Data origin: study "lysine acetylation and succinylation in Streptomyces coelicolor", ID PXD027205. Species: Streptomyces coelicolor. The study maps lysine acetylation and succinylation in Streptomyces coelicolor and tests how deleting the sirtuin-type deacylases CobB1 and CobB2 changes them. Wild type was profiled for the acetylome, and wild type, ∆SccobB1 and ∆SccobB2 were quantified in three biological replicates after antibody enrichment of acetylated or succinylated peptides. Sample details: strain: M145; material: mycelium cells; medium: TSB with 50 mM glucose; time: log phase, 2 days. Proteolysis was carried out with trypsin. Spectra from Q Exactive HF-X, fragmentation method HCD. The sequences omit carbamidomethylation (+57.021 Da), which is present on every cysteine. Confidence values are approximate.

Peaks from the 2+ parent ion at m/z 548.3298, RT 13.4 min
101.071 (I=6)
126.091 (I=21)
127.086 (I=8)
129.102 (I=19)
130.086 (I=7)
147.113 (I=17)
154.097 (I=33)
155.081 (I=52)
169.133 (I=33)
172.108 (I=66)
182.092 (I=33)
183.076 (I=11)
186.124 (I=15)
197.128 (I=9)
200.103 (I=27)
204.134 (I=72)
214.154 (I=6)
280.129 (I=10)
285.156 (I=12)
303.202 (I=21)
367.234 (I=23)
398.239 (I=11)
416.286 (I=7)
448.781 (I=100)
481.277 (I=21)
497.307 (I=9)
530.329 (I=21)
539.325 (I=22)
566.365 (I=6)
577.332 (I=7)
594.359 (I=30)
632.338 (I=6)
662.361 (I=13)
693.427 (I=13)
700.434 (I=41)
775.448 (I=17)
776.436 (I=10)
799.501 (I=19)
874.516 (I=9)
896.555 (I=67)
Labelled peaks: 101.07: a1 | 126.09: imm(K(ac)-NH3) | 129.10: y1-H2O | 130.09: y1-NH3 | 147.11: y1 | 169.13: PV-CO internal | 172.11: a2 | 182.09: b2-H2O | 183.08: b2-NH3 | 186.12: y2-H2O | 197.13: PV internal | 200.10: b2 | 204.13: y2 | 280.13: b3-NH3 | 285.16: K[Acetyl]N internal | 303.20: y3 | 367.23: PVK[Acetyl] internal | 398.24: K[Acetyl]NL internal | 416.29: y4 | 448.78: y8++ | 481.28: PVK[Acetyl]N internal | 497.31: VK[Acetyl]NL internal | 530.33: y5 | 539.33: precursor-H2O++ | 594.36: PVK[Acetyl]NL internal | 662.36: b6-H2O | 693.43: PVK[Acetyl]NLV internal | 700.43: y6 | 775.45: b7-H2O | 776.44: b7-NH3 | 799.50: y7 | 874.52: b8-H2O | 896.56: y8
Plausible peptides:
#1 QAPVK[Acetyl]NLVGK [99%]
Elemental formula: C49H86N14O14
Bond coverage: 8 of 9
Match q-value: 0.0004
Protein: Phosphoserine aminotransferase (serC, Q9F2Y1)
Observed mass: 1094.645 Da
Stretches of unproven order: Q1-A2